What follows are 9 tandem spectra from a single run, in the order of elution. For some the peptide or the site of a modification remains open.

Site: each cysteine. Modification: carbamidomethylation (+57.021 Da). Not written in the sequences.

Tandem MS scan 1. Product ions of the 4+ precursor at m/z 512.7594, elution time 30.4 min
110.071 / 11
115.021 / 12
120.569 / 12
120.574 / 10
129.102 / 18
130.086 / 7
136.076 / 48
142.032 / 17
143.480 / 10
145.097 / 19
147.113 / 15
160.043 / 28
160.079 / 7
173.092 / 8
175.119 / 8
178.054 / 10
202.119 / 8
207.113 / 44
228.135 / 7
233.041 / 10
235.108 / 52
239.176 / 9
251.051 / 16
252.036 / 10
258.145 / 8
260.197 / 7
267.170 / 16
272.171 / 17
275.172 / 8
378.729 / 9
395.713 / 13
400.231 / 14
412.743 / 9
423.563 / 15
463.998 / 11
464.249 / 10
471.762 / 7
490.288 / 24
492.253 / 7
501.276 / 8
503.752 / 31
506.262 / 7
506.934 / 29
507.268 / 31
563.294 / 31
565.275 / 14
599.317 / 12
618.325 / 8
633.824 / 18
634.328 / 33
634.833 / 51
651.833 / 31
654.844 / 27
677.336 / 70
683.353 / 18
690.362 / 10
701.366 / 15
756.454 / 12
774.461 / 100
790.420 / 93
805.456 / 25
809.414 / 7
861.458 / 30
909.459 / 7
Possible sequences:
- MTAQSQVSW(+15.99)AHPEYIKR: doubtful, 35%
- something unlisted: leaning, 65%
What each peak is:
- imm H, 110.071
- imm Y, 136.076
- y1, 175.119
- y7²⁺, 471.762
- y9-H2O²⁺, 599.317
- y10²⁺, 651.833
- y11²⁺, 701.366
- y6, 805.456

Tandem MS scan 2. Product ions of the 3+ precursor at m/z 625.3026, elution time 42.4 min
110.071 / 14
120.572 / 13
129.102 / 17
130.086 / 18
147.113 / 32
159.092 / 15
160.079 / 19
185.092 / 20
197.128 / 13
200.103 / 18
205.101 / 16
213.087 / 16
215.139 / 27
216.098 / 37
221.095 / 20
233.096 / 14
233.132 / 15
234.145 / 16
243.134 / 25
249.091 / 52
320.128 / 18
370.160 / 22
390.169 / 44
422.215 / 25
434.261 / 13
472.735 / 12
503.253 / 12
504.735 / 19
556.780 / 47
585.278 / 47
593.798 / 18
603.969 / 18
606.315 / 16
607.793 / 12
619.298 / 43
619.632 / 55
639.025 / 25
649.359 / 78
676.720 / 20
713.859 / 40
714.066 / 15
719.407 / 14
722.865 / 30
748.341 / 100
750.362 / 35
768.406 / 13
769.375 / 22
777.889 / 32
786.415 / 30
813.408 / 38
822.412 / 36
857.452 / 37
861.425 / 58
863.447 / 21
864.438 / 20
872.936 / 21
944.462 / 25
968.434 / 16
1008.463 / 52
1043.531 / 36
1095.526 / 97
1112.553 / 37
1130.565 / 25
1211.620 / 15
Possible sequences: no confident match

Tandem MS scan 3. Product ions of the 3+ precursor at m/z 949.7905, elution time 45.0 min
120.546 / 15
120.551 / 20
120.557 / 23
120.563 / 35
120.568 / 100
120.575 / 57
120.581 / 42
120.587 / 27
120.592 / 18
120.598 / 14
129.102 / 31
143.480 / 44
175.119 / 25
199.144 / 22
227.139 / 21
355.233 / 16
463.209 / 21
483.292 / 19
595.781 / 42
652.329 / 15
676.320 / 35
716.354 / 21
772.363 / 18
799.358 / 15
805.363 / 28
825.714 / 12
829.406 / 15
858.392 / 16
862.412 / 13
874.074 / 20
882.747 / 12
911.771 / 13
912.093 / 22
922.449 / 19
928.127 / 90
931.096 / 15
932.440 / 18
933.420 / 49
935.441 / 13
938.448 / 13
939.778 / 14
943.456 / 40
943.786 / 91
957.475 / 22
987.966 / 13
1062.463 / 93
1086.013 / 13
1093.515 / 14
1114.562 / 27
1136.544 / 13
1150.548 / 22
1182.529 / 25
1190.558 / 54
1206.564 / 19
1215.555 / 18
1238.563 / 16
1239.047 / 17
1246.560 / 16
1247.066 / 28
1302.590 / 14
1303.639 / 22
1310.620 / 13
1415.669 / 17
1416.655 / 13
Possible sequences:
- (+43.01)-ISKQNMQLEWDQLKEQENVCQR: tentative, 40%
- ISK(+43.01)QNMQLEWDQLKEQENVCQR: doubtful, 25%
- something unlisted: doubtful, 35%
Same sequence; the site is what is uncertain.
What each peak is under the best match:
- a1, 129.102
- y1, 175.119
- y3, 463.209
- y9²⁺, 595.781
- y10²⁺, 652.329
- y5, 676.320
- y11²⁺, 716.354
- y6, 805.363
- b13²⁺, 829.406
- y13-NH3²⁺, 858.392
- y7, 933.420
- parent-H2O³⁺, 943.786
- y15²⁺, 987.966
- y8, 1062.463
- y9, 1190.558
- y19²⁺, 1238.563
- y10, 1303.639
- b11, 1416.655

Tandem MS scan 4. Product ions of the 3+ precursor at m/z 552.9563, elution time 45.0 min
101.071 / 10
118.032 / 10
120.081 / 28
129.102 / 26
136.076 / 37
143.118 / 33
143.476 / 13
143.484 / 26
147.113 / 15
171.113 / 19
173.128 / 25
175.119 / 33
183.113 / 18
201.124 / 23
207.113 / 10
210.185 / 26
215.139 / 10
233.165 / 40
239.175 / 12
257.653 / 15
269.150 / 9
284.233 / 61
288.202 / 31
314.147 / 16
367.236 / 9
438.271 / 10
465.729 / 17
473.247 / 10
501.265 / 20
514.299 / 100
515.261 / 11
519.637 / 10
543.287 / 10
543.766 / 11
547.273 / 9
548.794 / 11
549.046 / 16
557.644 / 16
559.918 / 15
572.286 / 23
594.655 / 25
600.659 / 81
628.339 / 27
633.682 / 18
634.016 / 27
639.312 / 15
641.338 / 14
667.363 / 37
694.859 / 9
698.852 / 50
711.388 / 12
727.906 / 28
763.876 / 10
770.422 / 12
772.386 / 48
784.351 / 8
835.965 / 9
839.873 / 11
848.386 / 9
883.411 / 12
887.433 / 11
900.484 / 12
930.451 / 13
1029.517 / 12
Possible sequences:
- LFDKIH(+15.99)CVNPEIR: leaning, 75%
- something unlisted: doubtful, 25%
What each peak is:
- imm F, 120.081
- y1, 175.119
- a2, 233.165
- y4²⁺, 257.653
- y2, 288.202
- b7²⁺, 465.729
- y4, 514.299
- b8²⁺, 515.261
- parent-NH3³⁺, 547.273
- b9²⁺, 572.286
- y5, 628.339
- y10²⁺, 641.338
- y11²⁺, 698.852
- y12-NH3²⁺, 763.876
- b6, 770.422
- y12²⁺, 772.386
- y7, 887.433
- b7, 930.451
- b8, 1029.517

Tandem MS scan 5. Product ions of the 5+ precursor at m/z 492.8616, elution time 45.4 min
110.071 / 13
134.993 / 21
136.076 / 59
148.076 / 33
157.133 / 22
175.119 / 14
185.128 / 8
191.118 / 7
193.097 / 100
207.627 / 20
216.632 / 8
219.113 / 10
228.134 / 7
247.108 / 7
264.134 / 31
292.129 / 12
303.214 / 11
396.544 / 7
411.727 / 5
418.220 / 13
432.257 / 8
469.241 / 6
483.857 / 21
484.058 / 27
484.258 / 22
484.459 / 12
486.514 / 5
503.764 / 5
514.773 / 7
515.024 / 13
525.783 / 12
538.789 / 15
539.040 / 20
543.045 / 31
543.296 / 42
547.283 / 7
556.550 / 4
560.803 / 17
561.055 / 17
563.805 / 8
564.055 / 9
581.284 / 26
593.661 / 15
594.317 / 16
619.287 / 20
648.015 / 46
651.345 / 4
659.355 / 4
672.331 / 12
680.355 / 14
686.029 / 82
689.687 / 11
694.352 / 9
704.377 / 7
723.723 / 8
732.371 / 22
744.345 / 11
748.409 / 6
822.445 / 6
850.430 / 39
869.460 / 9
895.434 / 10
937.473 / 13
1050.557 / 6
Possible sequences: no confident match

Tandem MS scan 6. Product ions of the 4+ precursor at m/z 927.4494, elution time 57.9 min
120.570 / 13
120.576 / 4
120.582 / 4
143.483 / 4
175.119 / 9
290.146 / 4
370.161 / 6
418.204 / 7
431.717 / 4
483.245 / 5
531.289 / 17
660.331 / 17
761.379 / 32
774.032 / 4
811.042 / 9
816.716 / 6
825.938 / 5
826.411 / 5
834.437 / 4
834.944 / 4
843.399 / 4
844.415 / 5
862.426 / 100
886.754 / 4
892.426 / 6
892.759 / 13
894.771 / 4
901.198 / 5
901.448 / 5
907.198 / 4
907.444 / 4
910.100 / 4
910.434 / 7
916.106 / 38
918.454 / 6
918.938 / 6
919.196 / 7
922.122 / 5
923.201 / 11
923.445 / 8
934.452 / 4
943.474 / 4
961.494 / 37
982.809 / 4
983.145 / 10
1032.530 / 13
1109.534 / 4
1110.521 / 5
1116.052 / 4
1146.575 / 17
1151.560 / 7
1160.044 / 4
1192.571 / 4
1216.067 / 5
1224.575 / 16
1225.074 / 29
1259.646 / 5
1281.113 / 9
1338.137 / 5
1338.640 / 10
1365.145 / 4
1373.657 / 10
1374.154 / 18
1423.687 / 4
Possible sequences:
- (+42.01)-VDELKGTLQTMM(+15.99)AENIRDNTELNAVTTELQDR: doubtful, 30%
- (+42.01)-VDELKGTLQTM(+15.99)MAENIRDNTELNAVTTELQDR: doubtful, 10%
- something unlisted: tentative, 60%
Same sequence; the site is what is uncertain.
What each peak is under the best match:
- y1, 175.119
- y2, 290.146
- y3, 418.204
- y7²⁺, 431.717
- y4, 531.289
- y5, 660.331
- y6, 761.379
- b21³⁺, 816.716
- y7-H2O, 844.415
- y7, 862.426
- b23³⁺, 892.426
- b23³⁺ M+1, 892.759
- b24³⁺, 916.106
- parent-NH3⁴⁺, 923.201
- parent-NH3⁴⁺ M+1, 923.445
- y8, 961.494
- b26³⁺, 982.809
- b26³⁺ M+1, 983.145
- y9, 1032.530
- b19²⁺, 1109.534
- y19²⁺, 1116.052
- y10, 1146.575
- y20²⁺, 1151.560
- b20²⁺, 1160.044
- b21-NH3²⁺, 1216.067
- b21²⁺, 1224.575
- y21²⁺, 1225.074
- b22²⁺, 1281.113
- b23²⁺, 1338.137
- b23²⁺ M+1, 1338.640
- b24-NH3²⁺, 1365.145
- b24²⁺, 1373.657
- b24²⁺ M+1, 1374.154

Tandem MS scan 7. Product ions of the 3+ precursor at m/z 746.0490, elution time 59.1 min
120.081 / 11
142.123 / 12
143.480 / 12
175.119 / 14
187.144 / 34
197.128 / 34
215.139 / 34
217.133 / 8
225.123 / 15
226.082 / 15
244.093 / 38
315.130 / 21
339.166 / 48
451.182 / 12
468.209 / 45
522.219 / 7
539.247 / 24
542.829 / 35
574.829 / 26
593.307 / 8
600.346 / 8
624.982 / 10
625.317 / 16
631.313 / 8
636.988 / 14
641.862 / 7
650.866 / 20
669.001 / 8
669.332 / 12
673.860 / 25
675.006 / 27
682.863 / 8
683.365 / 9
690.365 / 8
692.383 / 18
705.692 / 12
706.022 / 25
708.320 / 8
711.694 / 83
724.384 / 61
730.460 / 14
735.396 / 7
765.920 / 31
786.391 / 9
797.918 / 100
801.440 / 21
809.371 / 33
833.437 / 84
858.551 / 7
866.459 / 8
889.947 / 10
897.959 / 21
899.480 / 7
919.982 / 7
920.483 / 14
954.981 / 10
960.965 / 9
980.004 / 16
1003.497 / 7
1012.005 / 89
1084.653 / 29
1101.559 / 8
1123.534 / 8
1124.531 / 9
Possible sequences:
- ITPFTFHGVISNITEM(+15.99)KEK(+27.99): doubtful, 30%
- ITPFTFHGVISNITEM(+15.99)K(+27.99)EK: doubtful, 10%
- something unlisted: tentative, 60%
Same sequence; the site is what is uncertain.
What each peak is under the best match:
- imm F, 120.081
- a2, 187.144
- b2-H2O, 197.128
- b2, 215.139
- y5, 708.320
- y6, 809.371
- y9, 1123.534
- y9 M+1, 1124.531

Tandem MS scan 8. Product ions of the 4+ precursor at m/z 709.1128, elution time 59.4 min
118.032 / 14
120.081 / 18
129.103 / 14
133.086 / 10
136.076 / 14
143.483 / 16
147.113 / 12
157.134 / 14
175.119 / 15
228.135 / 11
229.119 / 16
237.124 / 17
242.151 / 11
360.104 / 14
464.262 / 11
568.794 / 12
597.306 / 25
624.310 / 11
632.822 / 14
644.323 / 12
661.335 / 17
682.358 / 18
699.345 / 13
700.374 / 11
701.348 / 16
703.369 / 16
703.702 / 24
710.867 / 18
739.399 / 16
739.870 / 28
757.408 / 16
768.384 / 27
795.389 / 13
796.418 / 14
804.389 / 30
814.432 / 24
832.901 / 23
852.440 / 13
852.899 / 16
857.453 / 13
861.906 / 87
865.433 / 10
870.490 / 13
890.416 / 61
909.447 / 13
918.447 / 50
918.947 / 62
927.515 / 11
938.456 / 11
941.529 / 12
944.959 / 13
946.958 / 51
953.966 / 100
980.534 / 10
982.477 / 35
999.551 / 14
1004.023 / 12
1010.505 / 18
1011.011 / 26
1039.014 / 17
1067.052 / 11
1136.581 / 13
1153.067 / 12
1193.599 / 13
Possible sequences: unidentified

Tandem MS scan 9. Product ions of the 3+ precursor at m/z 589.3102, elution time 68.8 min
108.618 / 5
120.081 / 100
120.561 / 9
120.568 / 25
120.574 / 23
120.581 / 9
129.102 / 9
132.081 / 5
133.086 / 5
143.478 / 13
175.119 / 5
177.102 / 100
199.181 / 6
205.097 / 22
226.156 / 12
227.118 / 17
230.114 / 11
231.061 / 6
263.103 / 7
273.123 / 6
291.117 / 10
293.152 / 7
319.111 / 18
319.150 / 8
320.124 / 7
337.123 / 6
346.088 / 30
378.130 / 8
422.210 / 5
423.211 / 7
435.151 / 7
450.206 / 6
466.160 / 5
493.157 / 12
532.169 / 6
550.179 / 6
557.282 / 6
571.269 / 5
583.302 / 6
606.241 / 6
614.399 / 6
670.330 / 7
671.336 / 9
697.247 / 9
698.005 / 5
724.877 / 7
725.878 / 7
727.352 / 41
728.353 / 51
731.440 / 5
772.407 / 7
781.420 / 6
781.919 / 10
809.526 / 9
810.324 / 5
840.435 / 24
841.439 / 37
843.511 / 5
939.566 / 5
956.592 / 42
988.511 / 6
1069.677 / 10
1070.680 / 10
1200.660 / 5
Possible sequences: no confident match

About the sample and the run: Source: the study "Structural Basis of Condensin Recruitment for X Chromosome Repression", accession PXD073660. This sample is of Caenorhabditis elegans origin. Recorded for this sample: treatment: BS3 cross-linking; dose: 0.5 mM BS3; extract: in-gel trypsin digest of cross-linked bands. Digest: trypsin. Instrument of acquisition: Orbitrap Ascend.